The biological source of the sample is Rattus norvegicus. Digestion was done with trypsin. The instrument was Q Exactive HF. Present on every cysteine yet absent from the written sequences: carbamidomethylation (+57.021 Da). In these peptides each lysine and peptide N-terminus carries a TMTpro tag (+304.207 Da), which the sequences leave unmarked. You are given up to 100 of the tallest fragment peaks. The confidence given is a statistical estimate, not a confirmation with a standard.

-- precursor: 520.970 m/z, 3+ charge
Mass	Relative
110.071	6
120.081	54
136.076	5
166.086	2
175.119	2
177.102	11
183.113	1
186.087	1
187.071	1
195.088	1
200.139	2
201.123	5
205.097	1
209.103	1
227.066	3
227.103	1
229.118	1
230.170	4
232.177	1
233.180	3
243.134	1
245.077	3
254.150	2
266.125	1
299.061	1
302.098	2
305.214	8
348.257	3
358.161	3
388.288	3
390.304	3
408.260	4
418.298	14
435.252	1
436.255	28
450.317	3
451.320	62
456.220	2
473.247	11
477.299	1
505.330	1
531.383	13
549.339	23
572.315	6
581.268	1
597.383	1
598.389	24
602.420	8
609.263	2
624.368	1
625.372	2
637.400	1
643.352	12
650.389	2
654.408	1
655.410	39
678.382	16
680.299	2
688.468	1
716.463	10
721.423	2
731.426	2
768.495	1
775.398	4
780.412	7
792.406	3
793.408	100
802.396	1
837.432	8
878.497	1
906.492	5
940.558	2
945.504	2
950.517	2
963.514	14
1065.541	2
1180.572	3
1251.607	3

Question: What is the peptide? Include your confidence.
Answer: MLEDLGFK
Probability: 99%

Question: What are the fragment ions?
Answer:
m/z 451.320: y1 +K
m/z 598.389: y2 +F
m/z 655.410: y3 +G
m/z 768.495: y4 +L
m/z 436.255: b1 +M
m/z 549.339: b2 +L
m/z 678.382: b3 +E
m/z 793.408: b4 +D
m/z 906.492: b5 +L
m/z 963.514: b6 +G
m/z 637.400: y3-H2O
m/z 775.398: b4-H2O
m/z 945.504: b6-H2O
m/z 408.260: a1
m/z 650.389: a3
m/z 878.497: a5
m/z 177.102: internal-GF-CO
m/z 201.123: internal-DL-CO
m/z 205.097: internal-GF
m/z 227.066: internal-ED-H2O
m/z 229.118: internal-DL
m/z 243.134: internal-LE
m/z 245.077: internal-ED
m/z 358.161: internal-LED
m/z 120.081: imm F
m/z 305.214: tag ion